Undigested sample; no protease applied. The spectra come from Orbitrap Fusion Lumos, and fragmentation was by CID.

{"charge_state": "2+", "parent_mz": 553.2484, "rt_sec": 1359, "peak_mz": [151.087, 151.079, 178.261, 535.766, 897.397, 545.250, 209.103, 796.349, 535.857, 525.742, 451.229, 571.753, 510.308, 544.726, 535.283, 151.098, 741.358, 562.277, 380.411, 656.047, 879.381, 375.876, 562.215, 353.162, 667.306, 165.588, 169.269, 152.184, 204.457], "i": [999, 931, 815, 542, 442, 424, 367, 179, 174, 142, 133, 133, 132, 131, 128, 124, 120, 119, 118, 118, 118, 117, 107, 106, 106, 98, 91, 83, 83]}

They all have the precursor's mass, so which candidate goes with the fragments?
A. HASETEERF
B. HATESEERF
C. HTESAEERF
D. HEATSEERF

It is B, HATESEERF.

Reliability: 99%
Explained peaks:
451.23: y3
667.31: y5
796.35: y6
897.40: y7
209.10: b2
879.38: y7-H2O